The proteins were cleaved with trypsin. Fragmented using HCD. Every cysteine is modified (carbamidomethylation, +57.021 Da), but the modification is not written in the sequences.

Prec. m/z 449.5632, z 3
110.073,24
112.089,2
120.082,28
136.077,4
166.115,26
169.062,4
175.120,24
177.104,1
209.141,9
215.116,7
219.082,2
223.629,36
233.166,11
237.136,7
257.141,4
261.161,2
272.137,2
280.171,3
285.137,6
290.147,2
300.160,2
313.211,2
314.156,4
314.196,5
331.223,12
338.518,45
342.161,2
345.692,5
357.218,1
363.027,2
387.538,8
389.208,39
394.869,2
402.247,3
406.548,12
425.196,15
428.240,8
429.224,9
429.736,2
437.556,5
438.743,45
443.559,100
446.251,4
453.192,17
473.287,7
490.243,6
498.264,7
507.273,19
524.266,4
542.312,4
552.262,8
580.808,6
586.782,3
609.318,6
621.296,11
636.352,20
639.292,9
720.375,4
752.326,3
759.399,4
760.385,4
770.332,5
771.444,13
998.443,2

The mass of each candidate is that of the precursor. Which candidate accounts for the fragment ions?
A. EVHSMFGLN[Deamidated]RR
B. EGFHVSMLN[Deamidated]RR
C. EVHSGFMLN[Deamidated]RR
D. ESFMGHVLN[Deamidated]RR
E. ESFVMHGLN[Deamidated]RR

Best fit: B
b and y ions that find a matching peak: 8 for A, 13 for B, 9 for C, 8 for D and 8 for E.

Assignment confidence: 99%
What each peak is: 175.120 = y_1, 331.223 = y_2, 166.115 = y_2(2+), 446.251 = y_3, 223.629 = y_3(2+), 280.171 = y_4(2+), 345.692 = y_5(2+), 389.208 = y_6(2+), 438.743 = y_7(2+), 507.273 = y_8(2+), 338.518 = y_8(3+), 580.808 = y_9(2+), 609.318 = y_10(2+), 406.548 = y_10(3+), 586.782 = b_10(2+), 313.211 = y_2-H2O, 314.196 = y_2-NH3, 428.240 = y_3-H2O, 429.224 = y_3-NH3, 215.116 = y_3-NH3(2+), 542.312 = y_4-NH3, 759.399 = y_6-H2O, 760.385 = y_6-NH3, 429.736 = y_7-H2O(2+), 498.264 = y_8-H2O(2+), 169.062 = b_2-H2O, 453.192 = b_4-H2O, 552.262 = b_5-H2O, 639.292 = b_6-H2O, 770.332 = b_7-H2O, 998.443 = b_9-H2O, 443.559 = prec-H2O(3+), 209.141 = internal HV-CO, 219.082 = internal SM, 237.136 = internal HV, 257.141 = internal FH-CO, 272.137 = internal N[Deamidated]R, 285.137 = internal FH, 342.161 = internal GFH, 110.073 = imm(H), 112.089 = imm(R-NH3), 120.082 = imm(F)